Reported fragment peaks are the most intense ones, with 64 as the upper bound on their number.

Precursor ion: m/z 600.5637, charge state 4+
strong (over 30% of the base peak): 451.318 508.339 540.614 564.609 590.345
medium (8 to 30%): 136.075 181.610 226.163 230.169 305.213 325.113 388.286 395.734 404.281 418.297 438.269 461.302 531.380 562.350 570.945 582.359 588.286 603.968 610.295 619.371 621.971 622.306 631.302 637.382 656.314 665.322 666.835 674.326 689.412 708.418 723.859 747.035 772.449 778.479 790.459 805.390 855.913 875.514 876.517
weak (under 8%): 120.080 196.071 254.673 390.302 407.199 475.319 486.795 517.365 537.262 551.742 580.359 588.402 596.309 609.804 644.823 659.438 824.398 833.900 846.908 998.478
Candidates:
#1 (tmtpro)-VGEVTYVELLMDAEGK(tmtpro) with a potassium ion in place of a proton (+37.956 Da); the site is not settled (90%)
Source protein: Heterogeneous nuclear ribonucleoprotein M (HNRNPM, P52272); Residues: 95-110; Organism: Homo sapiens; Measured neutral mass: 2398.226 Da
Fragment annotation: 136.075 -> imm(Y) | 226.163 -> y1^2 | 254.673 -> y2^2 | 305.213 -> tag ion | 404.281 -> b1 | 451.318 -> y1 | 461.302 -> b2 | 508.339 -> y2 | 562.350 -> a3 | 590.345 -> b3 | 596.309 -> precursor-NH3^4 | 619.371 -> y3-H2O | 637.382 -> y3 | 665.322 -> y9-H2O^2 | 674.326 -> y9^2 | 689.412 -> b4 | 708.418 -> y4 | 723.859 -> y10^2 | 772.449 -> b5-H2O | 790.459 -> b5 | 805.390 -> y11^2 | 846.908 -> y12-H2O^2 | 855.913 -> y12^2 | 998.478 -> y15^2

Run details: Origin (species): Homo sapiens. Sample conditions: material: Merkel cell carcinoma cells. The proteins had been digested by trypsin. MS instrument: Orbitrap Eclipse | fragmentation: HCD.